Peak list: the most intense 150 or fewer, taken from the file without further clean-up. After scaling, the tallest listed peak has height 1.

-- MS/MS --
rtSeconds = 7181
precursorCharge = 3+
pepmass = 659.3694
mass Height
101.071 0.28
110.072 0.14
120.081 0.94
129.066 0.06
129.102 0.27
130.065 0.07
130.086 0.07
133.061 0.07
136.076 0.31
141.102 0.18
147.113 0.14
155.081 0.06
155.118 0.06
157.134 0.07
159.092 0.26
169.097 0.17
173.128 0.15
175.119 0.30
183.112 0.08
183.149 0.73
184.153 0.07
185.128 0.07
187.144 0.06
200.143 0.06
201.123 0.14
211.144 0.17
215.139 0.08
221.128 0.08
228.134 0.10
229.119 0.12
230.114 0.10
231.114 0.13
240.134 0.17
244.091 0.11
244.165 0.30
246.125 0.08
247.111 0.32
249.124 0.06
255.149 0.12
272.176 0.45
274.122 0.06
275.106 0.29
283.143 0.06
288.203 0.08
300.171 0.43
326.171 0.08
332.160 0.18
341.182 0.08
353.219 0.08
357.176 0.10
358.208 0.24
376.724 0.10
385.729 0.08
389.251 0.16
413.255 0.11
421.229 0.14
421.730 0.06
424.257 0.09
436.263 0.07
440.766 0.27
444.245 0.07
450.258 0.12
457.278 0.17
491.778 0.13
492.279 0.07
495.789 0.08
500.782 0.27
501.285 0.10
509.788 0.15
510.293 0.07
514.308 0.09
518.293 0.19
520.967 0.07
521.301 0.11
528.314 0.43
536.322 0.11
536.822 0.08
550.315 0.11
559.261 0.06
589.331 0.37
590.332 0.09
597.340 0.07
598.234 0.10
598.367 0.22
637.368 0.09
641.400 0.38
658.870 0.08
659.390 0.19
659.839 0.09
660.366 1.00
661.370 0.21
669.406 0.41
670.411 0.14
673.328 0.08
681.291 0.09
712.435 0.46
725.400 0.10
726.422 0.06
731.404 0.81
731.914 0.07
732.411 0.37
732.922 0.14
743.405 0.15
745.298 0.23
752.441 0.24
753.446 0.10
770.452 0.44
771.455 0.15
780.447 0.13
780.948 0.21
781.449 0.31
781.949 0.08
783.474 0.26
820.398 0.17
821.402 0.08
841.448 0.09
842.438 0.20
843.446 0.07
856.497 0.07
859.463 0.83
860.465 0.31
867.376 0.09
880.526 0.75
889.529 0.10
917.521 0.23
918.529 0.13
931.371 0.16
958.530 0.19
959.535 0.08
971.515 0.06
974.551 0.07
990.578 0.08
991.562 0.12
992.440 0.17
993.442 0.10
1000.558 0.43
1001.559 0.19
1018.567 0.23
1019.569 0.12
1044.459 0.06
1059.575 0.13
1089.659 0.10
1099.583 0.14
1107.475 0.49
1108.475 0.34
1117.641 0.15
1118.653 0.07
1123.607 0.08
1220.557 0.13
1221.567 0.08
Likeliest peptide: RQISIATFTVQAAAETLR
Chance of being right: 99%
Modifications: none
Elemental formula: C86H146N26O27
Monoisotopic mass: 1975.0851 Da
Mass error: +0.7 ppm
Bonds covered: 12 of 17
Observed mass: 1975.086 Da
Assigned peaks:
* 175.119 = y1 +R
* 288.203 = y2 +L
* 389.251 = y3 +T
* 518.293 = y4 +E
* 589.331 = y5 +A
* 731.404 = y7 +AA
* 859.463 = y8 +Q
* 958.530 = y9 +V
* 1059.575 = y10 +T
* 598.367 = b5
* 669.406 = b6 +A
* 770.452 = b7 +T
* 385.729 = b7^2+
* 917.521 = b8 +F
* 1018.567 = b9 +T
* 509.788 = b9^2+
* 1117.641 = b10 +V
* 841.448 = y8-H2O
* 842.438 = y8-NH3
* 421.229 = y8-H2O^2+
* 752.441 = b7-H2O
* 376.724 = b7-H2O^2+
* 450.258 = b8-H2O^2+
* 1000.558 = b9-H2O
* 500.782 = b9-H2O^2+
* 550.315 = b10-H2O^2+
* 889.529 = a8
* 990.578 = a9
* 101.071 = imm Q
* 120.081 = imm F
* 421.730 = y8-H2O^2+ M+1
* 501.285 = b9-H2O^2+ M+1
* 510.293 = b9^2+ M+1
* 590.332 = y5 M+1
* 670.411 = b6 M+1
* 732.411 = y7 M+1
* 753.446 = b7-H2O M+1
* 771.455 = b7 M+1
* 843.446 = y8-NH3 M+1
* 860.465 = y8 M+1
* 918.529 = b8 M+1
* 959.535 = y9 M+1
* 1001.559 = b9-H2O M+1
* 1019.569 = b9 M+1
* 1118.653 = b10 M+1

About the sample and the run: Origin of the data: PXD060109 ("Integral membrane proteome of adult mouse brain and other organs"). This one is from Mus musculus. Conditions of this sample: genotype: wild type; material: kidney; extract: integral membrane fraction (carbonate-extracted); time: adult. Protein cleavage by trypsin.